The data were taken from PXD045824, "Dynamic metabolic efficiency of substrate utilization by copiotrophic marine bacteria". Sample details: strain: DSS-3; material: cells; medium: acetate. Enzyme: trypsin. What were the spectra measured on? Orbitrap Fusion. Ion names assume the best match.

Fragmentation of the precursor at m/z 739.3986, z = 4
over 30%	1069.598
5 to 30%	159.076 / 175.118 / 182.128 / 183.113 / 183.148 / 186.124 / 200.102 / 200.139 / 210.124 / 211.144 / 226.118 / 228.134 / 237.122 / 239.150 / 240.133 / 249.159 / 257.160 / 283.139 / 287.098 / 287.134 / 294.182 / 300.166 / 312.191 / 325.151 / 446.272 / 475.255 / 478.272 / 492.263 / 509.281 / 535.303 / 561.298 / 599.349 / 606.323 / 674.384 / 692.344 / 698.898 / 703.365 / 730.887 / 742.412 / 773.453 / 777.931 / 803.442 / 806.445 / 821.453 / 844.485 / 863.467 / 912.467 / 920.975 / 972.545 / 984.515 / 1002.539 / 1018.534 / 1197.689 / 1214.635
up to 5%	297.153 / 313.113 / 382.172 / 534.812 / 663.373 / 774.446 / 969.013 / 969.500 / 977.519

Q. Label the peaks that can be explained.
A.
ion	m/z
int AS	159.076
y1	175.118
int PL-CO	183.148
int GK	186.124
int AQ	200.102
a2	200.139
b2-H2O	210.124
int PL	211.144
int PQ	226.118
b2	228.134
int QK	257.160
int DNG	287.098
int SAQ	287.134
int PLT-H2O	294.182
int PQA	297.153
int NGK	300.166
int PLT	312.191
b3-NH3	325.151
b4-NH3	382.172
y4	446.272
int PLTY	475.255
b9-H2O++	492.263
b5-H2O	509.281
y10++	535.303
y5	561.298
y11++	599.349
b11-H2O++	606.323
y12++	663.373
y6	674.384
b13-NH3++	692.344
y13++	698.898
int PLTYLD	703.365
y14++	742.412
y7	773.453
y15++	777.931
y16++	806.445
b8-NH3	821.453
y8	844.485
y17++	863.467
y18-NH3++	912.467
y18++	920.975
y19-NH3++	969.013
y9	972.545
y19++	977.519
b9-NH3	984.515
y10	1069.598
y11	1197.689
y23++	1214.635

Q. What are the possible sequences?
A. {"QVNGKPLTYLDNGASAQKPQAVIDAVTR": "high"}